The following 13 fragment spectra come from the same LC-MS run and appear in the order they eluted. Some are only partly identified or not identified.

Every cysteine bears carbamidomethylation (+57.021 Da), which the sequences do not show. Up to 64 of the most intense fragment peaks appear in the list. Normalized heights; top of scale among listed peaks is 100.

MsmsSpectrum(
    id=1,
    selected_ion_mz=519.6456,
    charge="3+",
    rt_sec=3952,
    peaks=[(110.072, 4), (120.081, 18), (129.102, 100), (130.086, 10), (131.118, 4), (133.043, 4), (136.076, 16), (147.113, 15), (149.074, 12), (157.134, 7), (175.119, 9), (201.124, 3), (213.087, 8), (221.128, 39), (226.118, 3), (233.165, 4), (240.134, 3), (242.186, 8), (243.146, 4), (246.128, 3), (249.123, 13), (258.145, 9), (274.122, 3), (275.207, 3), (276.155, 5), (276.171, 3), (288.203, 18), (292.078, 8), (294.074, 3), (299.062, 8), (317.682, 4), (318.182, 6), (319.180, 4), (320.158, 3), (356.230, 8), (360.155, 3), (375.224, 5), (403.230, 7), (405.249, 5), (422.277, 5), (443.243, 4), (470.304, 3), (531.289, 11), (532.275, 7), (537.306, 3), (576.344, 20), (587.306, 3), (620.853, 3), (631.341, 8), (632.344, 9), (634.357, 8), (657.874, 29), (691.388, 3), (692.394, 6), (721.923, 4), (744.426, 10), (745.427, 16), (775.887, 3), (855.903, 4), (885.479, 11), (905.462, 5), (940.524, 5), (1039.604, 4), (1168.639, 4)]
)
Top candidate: LKYPDRIPVVVEK selected as M+1
Probability correct: 99%
Modified residues: none | Explained intensity: 39% | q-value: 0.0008 | Organism: Nematostella vectensis | Observed mass: 1555.915 Da (M+1 peak)
Ions assigned:
y1-18: 129.102
y11^2: 657.874
y10^2: 576.344
imm. Y: 136.076
y1: 147.113
y1-17: 130.086
y2-18: 258.145
b2: 242.186
y2: 276.155
b3: 405.249
y3: 375.224
y12^2: 721.923
y8^2: 470.304

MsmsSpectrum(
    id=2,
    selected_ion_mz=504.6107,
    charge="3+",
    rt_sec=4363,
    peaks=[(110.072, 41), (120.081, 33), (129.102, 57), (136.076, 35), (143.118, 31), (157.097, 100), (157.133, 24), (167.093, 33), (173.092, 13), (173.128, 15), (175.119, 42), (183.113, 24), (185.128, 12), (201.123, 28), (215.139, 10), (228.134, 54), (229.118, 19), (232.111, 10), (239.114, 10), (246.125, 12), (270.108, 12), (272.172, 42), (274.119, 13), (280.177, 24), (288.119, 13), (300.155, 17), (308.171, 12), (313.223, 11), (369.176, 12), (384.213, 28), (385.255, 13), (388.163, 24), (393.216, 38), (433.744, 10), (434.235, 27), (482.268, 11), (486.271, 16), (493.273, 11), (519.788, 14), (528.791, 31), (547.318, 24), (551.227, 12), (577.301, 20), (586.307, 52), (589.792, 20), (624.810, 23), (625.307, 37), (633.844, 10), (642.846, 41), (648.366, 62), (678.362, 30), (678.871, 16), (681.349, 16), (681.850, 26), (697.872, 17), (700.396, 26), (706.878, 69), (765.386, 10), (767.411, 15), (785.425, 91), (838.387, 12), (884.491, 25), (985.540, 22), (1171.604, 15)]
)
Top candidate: unknown
Observed mass: 1510.810 Da

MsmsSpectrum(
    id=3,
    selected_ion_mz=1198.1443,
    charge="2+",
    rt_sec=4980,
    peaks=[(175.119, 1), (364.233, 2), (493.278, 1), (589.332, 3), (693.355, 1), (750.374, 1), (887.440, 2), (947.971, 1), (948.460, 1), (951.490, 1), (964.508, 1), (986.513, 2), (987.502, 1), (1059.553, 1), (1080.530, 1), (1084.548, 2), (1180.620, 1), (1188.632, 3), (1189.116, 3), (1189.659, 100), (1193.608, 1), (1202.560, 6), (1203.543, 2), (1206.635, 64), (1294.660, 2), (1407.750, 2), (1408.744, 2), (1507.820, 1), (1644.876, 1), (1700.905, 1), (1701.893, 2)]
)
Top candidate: ILHEAEGHVITLETLNGEVYR selected as M+2
Probability correct: 90%
Modified residues: none | Explained intensity: 11% | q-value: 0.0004 | Organism: Nematostella vectensis | Observed mass: 2394.274 Da (M+2 peak)
Ions assigned:
precursor-17^2: 1188.632
y12 M+1: 1408.744
y12: 1407.750
b8: 887.440
b9: 986.513
y11: 1294.660
b3: 364.233
b6: 693.355
y1: 175.119
y8: 951.490
b7: 750.374
b4: 493.278
y15: 1700.905
y9: 1080.530
y10: 1193.608

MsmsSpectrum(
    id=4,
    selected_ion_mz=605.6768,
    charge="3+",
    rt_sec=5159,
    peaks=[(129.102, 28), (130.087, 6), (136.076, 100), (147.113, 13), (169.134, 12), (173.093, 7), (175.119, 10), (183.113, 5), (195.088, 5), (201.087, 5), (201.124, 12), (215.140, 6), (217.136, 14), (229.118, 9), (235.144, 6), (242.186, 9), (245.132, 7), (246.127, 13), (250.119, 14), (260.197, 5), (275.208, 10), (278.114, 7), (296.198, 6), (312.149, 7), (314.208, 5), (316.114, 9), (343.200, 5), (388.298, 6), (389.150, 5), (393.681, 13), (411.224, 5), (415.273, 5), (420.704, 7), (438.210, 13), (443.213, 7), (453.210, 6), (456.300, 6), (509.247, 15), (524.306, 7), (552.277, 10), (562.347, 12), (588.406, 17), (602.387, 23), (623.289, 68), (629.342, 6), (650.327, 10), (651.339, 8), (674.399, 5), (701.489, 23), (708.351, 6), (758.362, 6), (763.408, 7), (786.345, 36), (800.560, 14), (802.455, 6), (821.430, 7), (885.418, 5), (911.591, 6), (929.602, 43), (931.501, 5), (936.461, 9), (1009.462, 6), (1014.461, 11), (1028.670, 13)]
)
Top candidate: HGATAANYVEVISLLKK selected as M+1
Probability correct: 99%
Modified residues: none | Explained intensity: 68% | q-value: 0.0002 | Organism: Nematostella vectensis | Observed mass: 1814.009 Da (M+1 peak)
Ions assigned:
imm. Y: 136.076
b7: 623.289
y8: 929.602
b8: 786.345
y1-18: 129.102
y6: 701.489
y5: 588.406
b6: 509.247
int. NY-28: 250.119
y7: 800.560
b5: 438.210
b8^2: 393.681
y1: 147.113
y9: 1028.670
int. IS: 201.124
b10: 1014.461
y2: 275.208
int. VE: 229.118
int. LK: 242.186
int. AT: 173.093
int. NY: 278.114
b9^2: 443.213
b7^2: 312.149
y1-17: 130.087
a8: 758.362
y8-18^2: 456.300
y8-18: 911.591
int. ISL-18: 296.198
b9: 885.418
int. IS-18: 183.113
b2: 195.088
int. ISL: 314.208

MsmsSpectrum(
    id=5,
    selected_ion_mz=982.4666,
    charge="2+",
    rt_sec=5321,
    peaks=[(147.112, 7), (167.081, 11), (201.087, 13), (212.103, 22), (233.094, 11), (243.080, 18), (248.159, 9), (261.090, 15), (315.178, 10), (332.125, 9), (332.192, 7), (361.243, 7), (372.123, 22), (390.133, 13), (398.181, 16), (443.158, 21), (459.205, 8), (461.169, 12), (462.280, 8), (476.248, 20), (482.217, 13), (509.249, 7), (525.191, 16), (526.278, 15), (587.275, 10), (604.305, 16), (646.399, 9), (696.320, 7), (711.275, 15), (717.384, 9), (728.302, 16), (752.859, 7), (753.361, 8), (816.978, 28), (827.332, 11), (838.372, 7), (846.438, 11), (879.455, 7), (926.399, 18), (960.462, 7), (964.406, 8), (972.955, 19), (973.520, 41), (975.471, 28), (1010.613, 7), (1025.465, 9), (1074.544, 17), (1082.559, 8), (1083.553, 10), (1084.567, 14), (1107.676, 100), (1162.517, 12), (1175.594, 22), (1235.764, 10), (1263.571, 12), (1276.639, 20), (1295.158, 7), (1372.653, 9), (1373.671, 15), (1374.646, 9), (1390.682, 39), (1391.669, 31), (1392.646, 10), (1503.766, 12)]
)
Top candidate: ELTDLGATHVVTEDFCR selected as M+1
Probability correct: 90%
Modified residues: only the fixed ones | Explained intensity: 13% | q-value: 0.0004 | Organism: Nematostella vectensis | Observed mass: 1962.919 Da (M+1 peak)
Ions assigned:
precursor-18^2: 972.955
y7: 926.399
y3: 482.217
y10: 1263.571
y9: 1162.517
y6: 827.332
y8: 1025.465
b4: 459.205
y13^2 M+1: 753.361
y12^2: 696.320
y13^2: 752.859

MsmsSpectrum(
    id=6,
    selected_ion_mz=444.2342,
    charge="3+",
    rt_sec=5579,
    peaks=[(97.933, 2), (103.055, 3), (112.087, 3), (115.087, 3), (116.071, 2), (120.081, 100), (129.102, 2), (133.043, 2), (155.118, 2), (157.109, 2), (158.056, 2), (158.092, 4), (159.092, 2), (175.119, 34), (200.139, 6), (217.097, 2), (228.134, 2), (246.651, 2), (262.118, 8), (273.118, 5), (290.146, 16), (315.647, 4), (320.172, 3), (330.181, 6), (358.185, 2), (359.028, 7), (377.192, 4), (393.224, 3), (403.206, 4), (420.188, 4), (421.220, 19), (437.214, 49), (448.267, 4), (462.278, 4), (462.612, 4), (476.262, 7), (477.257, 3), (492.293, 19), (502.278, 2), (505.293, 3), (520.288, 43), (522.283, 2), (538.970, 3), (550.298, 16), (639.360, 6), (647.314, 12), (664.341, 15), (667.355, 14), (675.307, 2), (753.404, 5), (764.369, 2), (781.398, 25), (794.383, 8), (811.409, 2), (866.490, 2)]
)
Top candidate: RYTVFNLFDR
Probability correct: 75%
Observed mass: 1329.681 Da
Ions assigned:
imm. F: 120.081
y3: 437.214
b4: 520.288
y1: 175.119
b6: 781.398
a4: 492.293
b3: 421.220
y4: 550.298
y2: 290.146
y5: 664.341
b5: 667.355
y5-17: 647.314
int. FN: 262.118
y6-17: 794.383
a5: 639.360
int. NL-28: 200.139
y2-17: 273.118
a6: 753.404
b3-18: 403.206
y3-17: 420.188
y1-17: 158.092
b2: 320.172
imm. R-17: 112.087
a3: 393.224
y6: 811.409
b4-18: 502.278
b6-17: 764.369
y1-18: 157.109
int. NL: 228.134

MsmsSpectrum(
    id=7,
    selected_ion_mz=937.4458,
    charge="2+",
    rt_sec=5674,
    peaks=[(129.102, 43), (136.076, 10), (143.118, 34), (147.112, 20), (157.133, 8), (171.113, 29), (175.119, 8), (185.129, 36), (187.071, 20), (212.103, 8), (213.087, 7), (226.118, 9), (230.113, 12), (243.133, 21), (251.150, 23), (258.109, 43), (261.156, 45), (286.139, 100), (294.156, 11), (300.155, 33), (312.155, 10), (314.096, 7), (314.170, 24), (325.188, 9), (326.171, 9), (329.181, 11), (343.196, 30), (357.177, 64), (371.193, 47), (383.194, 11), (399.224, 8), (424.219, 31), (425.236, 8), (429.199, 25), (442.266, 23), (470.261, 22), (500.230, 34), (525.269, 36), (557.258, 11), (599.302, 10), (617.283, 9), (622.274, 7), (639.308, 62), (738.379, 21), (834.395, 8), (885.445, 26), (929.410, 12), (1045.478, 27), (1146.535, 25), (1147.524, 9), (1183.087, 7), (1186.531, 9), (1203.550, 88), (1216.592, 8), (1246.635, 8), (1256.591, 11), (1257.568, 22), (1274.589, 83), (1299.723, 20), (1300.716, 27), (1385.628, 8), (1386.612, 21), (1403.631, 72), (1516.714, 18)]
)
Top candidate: VADALEAGTCFVNTYNK selected as M+1
Probability correct: 99%
Modified residues: only the fixed ones | Explained intensity: 81% | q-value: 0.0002 | Organism: Nematostella vectensis | Observed mass: 1872.877 Da (M+1 peak)
Ions assigned:
b3: 286.139
y10: 1203.550
y11: 1274.589
y12: 1403.631
b4: 357.177
y5: 639.308
int. ADAL: 371.193
y2: 261.156
int. ADA: 258.109
y1-18: 129.102
y4: 525.269
int. AL: 185.129
a2: 143.118
int. DAL: 300.155
y3: 424.219
b2: 171.113
y8: 1045.478
y7: 885.445
int. DALE: 429.199
y9: 1146.535
int. ALE: 314.170
a5: 442.266
y11-17: 1257.568
b5: 470.261
int. LE: 243.133
y6: 738.379
y12-17: 1386.612
int. AD: 187.071
y1: 147.112
y13: 1516.714
int. AGT: 230.113
a4: 329.181
y11-18: 1256.591
b6: 599.302
imm. Y: 136.076
y10-17: 1186.531
y12-18: 1385.628
int. AL-28: 157.133
int. AGT-18: 212.103
y5-17: 622.274

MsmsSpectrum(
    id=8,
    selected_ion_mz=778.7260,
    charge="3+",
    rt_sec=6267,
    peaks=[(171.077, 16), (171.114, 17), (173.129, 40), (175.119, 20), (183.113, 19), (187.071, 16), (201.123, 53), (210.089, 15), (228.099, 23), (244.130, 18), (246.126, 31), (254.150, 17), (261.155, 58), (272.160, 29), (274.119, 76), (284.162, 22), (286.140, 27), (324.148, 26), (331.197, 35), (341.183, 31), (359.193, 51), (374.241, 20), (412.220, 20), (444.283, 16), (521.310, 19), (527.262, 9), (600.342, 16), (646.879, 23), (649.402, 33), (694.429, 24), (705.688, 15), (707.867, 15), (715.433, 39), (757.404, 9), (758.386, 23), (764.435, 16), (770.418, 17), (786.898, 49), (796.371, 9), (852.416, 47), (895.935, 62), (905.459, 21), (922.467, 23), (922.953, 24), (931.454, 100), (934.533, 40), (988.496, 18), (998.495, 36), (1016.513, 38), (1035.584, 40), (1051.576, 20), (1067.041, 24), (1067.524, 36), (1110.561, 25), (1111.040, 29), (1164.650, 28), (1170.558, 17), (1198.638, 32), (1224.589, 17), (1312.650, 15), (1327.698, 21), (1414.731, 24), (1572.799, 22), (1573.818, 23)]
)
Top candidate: ISTGIASMGTSEYTGLDKFLNK selected as M+1
Probability correct: 99%
Modified residues: none | Explained intensity: 62% | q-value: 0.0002 | Organism: Nematostella vectensis | Observed mass: 2333.156 Da (M+1 peak)
Ions assigned:
y17^2: 931.454
y16^2: 895.935
y2: 261.155
b2: 201.123
b4: 359.193
y14^2: 786.898
y15^2: 852.416
a2: 173.129
y8: 934.533
y9: 1035.584
y19^2: 1016.513
a4: 331.197
y5: 649.402
y10: 1198.638
b4-18: 341.183
int. TGI: 272.160
int. GLD: 286.140
y21^2: 1110.561
y17-17^2: 922.953
y20^2: 1067.041
y12: 1414.731
y13^2: 758.386
b3-18: 284.162
y14: 1572.799
y11: 1327.698
y3: 374.241
b2-18: 183.113
y4: 521.310
y2-17: 244.130
b11-18: 988.496
int. TGI-18: 254.150
int. GI: 171.114
y6: 764.435
y12^2: 707.867

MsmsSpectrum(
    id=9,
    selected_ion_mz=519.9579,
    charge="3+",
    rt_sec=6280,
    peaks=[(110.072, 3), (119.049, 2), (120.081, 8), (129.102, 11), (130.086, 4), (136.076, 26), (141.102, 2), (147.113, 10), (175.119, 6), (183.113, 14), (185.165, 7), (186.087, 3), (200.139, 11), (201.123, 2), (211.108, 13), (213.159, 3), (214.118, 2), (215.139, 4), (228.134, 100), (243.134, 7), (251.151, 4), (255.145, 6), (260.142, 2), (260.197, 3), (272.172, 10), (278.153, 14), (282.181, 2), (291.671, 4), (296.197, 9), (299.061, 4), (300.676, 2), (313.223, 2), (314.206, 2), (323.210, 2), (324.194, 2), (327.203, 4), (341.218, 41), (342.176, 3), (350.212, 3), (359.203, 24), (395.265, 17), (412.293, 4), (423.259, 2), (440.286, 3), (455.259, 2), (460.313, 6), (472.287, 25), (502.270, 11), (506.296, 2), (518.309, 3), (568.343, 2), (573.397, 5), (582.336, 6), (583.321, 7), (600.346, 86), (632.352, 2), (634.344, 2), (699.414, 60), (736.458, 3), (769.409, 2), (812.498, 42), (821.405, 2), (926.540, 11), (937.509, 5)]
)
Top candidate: YTKLEDAYLSLLK selected as M+1
Probability correct: 90%
Modified residues: none | Explained intensity: 10% | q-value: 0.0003 | Organism: Nematostella vectensis | Observed mass: 1556.852 Da (M+1 peak)
Ions assigned:
imm. Y: 136.076
y1-18: 129.102
y1: 147.113
y4: 460.313
y5: 573.397
y1-17: 130.086
y2: 260.197
y6: 736.458
b4: 506.296
b7: 821.405

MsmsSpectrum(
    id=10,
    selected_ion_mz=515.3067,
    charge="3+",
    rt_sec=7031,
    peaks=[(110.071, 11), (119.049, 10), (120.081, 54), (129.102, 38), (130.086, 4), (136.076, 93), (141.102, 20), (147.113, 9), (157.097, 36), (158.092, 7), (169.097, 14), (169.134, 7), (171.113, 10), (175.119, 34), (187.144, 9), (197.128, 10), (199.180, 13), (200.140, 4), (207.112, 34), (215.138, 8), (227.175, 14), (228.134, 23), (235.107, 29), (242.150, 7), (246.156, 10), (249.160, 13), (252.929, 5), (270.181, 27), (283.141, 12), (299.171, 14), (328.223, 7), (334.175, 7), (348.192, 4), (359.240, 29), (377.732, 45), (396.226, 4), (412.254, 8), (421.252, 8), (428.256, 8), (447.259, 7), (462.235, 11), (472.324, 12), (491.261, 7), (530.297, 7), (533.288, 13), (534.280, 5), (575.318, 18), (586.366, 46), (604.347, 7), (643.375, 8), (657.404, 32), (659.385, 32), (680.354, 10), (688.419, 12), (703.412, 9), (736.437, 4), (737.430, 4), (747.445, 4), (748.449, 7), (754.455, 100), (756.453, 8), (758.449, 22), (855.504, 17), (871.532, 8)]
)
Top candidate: YAVQLLTPANLLAR selected as M+1
Probability correct: 99%
Modified residues: none | Explained intensity: 64% | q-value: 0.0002 | Organism: Nematostella vectensis | Observed mass: 1542.898 Da (M+1 peak)
Ions assigned:
y7: 754.455
imm. Y: 136.076
y5: 586.366
y7^2: 377.732
y1: 175.119
a2: 207.112
y6: 657.404
y3: 359.240
b2: 235.107
int. VQ: 228.134
int. PA-28: 141.102
b5: 575.318
y8: 855.504
int. LL: 227.175
int. PA: 169.097
int. AVQ: 299.171
int. LL-28: 199.180
y4: 472.324
int. PAN: 283.141
b4: 462.235
int. LT-18: 197.128
int. AV: 171.113
y2: 246.156
int. LT-28: 187.144
int. AVQL: 412.254
int. LT: 215.138
y8^2: 428.256
int. LLT: 328.223
b3: 334.175
y1-17: 158.092
int. QL: 242.150
int. VQ-28: 200.140
y7-17: 737.430
int. PANL: 396.226

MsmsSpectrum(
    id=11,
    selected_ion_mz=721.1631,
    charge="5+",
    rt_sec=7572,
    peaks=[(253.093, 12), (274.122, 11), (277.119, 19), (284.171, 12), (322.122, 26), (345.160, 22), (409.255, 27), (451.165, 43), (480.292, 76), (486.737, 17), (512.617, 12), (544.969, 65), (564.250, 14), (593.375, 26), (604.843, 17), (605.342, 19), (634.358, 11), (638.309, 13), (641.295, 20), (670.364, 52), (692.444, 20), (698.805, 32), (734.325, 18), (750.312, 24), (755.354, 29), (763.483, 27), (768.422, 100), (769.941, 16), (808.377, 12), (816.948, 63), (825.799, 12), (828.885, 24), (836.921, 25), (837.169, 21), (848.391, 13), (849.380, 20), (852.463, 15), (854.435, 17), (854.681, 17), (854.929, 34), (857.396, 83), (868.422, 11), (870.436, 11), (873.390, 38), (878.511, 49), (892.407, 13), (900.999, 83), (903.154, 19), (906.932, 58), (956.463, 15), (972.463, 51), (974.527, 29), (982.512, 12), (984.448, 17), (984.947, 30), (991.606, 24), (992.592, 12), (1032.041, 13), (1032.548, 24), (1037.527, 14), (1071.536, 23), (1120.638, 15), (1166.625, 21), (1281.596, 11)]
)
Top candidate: NAASFNDEKYFIHDFPAPPVMYLDYLRPIR selected as M+2
Probability correct: 85%
Modified residues: none | Explained intensity: 33% | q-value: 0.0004 | Organism: Nematostella vectensis | Observed mass: 3600.779 Da (M+2 peak)
Ions assigned:
y12^2: 768.422
y15^2: 900.999
y13^3: 544.969
y13^2: 816.948
y10^2: 670.364
b17^2 M+1: 984.947
y16^2: 974.527
y6^2: 409.255
y17^2 M+1: 1032.548
y9^2 M+1: 605.342
y9^2: 604.843
b17^2: 984.448
y14^2: 852.463
y17^2: 1032.041
y12^3: 512.617

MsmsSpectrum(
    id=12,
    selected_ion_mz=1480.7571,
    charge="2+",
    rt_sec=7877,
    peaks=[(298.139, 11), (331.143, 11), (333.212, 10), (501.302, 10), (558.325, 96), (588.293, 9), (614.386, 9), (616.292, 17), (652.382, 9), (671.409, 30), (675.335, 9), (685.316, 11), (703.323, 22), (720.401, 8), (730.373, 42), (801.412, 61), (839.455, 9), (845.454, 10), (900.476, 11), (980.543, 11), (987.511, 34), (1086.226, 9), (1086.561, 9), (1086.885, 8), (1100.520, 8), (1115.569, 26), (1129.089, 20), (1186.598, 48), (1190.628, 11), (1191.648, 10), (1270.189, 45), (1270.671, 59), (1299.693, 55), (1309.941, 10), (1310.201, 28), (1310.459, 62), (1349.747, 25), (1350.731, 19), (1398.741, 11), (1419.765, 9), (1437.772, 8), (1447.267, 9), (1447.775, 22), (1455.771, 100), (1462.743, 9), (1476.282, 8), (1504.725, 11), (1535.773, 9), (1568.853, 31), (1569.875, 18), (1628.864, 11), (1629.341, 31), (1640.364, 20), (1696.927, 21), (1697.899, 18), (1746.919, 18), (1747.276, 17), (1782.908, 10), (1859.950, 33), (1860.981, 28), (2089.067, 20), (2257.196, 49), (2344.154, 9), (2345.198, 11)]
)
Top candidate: WVCGLSPATQYQIGVLAQSVAGDGPASVK selected as M+1
Probability correct: 99%
Modified residues: only the fixed ones | Explained intensity: 52% | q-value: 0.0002 | Organism: Nematostella vectensis | Observed mass: 2959.500 Da (M+1 peak)
Ions assigned:
y16: 1455.771
y6: 558.325
y9: 801.412
y14: 1299.693
y23: 2257.196
y13: 1186.598
y8: 730.373
y11: 987.511
y17: 1568.853
y12: 1115.569
b6: 703.323
y18: 1696.927
y21: 2089.067
y23^2: 1129.089
b5: 616.292
int. CGL: 331.143
y10: 900.476
b13: 1504.725
b6-18: 685.316
y15: 1398.741
y5: 501.302
y3: 333.212
a5: 588.293
y16-18: 1437.772
b10: 1100.520

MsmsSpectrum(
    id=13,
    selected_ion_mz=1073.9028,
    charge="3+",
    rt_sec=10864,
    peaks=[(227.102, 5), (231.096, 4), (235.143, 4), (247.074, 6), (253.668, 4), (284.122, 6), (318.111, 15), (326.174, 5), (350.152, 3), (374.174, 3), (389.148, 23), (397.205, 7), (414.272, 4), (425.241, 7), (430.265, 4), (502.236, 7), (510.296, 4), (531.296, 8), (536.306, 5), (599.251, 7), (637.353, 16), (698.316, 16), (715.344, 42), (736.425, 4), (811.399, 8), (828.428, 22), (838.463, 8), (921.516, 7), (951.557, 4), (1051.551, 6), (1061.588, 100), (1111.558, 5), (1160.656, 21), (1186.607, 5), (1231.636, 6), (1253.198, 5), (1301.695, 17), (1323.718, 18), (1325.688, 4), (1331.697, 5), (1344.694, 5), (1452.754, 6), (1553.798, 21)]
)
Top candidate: DMAALNVLPADILTNITEYVPEVVTFIEK selected as M+1
Probability correct: 95%
Modified residues: none | Explained intensity: 80% | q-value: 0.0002 | Organism: Nematostella vectensis | Observed mass: 3218.687 Da (M+1 peak)
Ions assigned:
y9: 1061.588
b7: 715.344
b4: 389.148
b8: 828.428
y13: 1553.798
y10: 1160.656
y11: 1323.718
y5: 637.353
b7-17: 698.316
b3: 318.111
b8-17: 811.399
y9^2: 531.296
b5: 502.236
int. VPEV: 425.241
int. LPAD: 397.205
b6-17: 599.251
y12: 1452.754
int. PAD: 284.122
b2: 247.074
b11: 1111.558
int. VPE: 326.174
y4: 536.306
int. PE: 227.102
int. TE: 231.096
y6: 736.425

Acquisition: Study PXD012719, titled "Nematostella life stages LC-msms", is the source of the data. Species: Nematostella vectensis. The digest was prepared with trypsin. Mass spectrometer Q Exactive, fragmentation HCD.